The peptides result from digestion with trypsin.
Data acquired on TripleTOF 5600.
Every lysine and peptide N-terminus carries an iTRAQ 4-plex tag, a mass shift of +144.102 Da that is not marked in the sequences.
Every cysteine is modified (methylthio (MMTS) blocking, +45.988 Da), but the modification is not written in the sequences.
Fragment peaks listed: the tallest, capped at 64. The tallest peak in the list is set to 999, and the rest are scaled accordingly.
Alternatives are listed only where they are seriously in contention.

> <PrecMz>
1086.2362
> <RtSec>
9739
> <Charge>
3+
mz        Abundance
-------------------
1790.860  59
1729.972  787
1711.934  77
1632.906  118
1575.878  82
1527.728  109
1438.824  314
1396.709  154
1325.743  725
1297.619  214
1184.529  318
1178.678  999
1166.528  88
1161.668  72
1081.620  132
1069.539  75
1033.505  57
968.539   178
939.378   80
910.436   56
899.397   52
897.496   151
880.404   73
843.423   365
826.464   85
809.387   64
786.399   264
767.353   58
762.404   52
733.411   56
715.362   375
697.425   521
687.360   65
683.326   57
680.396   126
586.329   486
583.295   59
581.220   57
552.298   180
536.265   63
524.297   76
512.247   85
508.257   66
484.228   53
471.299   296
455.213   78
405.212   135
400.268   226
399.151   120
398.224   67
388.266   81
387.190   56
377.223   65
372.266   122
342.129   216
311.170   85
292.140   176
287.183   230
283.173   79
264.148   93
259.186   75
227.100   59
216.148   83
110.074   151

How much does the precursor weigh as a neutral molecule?
By the relation M = (m/z − 1.00728) × 3, M is 3255.687 Da.

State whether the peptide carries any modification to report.
Negative.

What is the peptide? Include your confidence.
{"AAIADEAGPEDIVMPGHIFPLAAEPGGVLVR": 0.99}

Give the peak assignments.
110.074 → immonium H
216.148 → b1
227.100 → int PE
259.186 → a2
287.183 → b2
292.140 → int PGH
311.170 → int PGGV
372.266 → a3
400.268 → b3
471.299 → b4
586.329 → b5
680.396 → y7-17
697.425 → y7
715.362 → b6
786.399 → b7
826.464 → y8
843.423 → b8
897.496 → y9
968.539 → y10
1069.539 → b10
1081.620 → y11
1161.668 → y12-17
1166.528 → b11-18
1178.678 → y12
1184.529 → b11
1297.619 → b12
1325.743 → y13
1396.709 → b13
1438.824 → y14
1527.728 → b14
1575.878 → y15
1632.906 → y16
1711.934 → y17-18
1729.972 → y17

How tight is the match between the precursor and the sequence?
Calculation gives m/z 1086.2434, hence an error of -6.6 ppm.